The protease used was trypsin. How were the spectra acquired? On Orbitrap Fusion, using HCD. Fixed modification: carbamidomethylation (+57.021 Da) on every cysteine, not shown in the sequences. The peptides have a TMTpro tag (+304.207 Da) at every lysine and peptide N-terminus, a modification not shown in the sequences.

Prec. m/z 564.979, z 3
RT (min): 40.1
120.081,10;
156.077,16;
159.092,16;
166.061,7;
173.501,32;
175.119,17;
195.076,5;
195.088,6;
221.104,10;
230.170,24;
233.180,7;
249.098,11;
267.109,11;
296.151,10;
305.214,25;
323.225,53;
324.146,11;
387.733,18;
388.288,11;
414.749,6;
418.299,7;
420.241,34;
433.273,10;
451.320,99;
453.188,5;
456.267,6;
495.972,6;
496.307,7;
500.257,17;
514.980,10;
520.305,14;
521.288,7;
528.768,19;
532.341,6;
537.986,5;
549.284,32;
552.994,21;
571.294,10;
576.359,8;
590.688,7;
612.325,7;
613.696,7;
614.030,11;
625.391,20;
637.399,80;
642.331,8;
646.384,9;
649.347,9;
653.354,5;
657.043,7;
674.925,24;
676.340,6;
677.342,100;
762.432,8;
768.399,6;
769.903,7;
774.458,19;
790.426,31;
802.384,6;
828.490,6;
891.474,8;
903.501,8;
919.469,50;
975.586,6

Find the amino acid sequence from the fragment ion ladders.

Precursor m/z 564.979 at 3+ works out to 1691.915 Da neutral mass.

The y series is read from the C-terminus and starts from water plus a proton (19.018):
y1 451.320: +432.302 = K(+304.21)
y2 637.399: +186.079 = W
y3 774.458: +137.059 = H
y4 903.501: +129.043 = E
From the final y ion to the full peptide (MH+): 789.42 = unidentified residues

Reading the b ions from the N-terminus, with a proton (1.007) as the start:
b1 420.241: +419.234 = D with the terminal +304.21
b2 549.284: +129.043 = E
b3 677.342: +128.058 = Q
b4 790.426: +113.084 = L/I
b5 919.469: +129.043 = E
From the last b ion to the whole peptide (MH+ - H2O): 755.44 = unidentified residues

The peptide comes out as DEQIEHWK, calculated mass 1691.913 Da. The ladders do not distinguish L from I.

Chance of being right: 0.99
Explained peaks: imm(W) = 159.092, internal-EH-18 = 249.098, internal-EH = 267.109, internal-HW-28 = 296.151, whole tag = 305.214, internal-HW = 324.146, y(3)^2 = 387.733, b(1) = 420.241, y(1) = 451.320, internal-EHW = 453.188, a(2) = 521.288, b(6)^2 = 528.768, b(2) = 549.284, y(2) = 637.399, a(3) = 649.347, b(3) = 677.342, a(4) = 762.432, y(3) = 774.458, b(4) = 790.426, a(5) = 891.474, y(4) = 903.501, b(5) = 919.469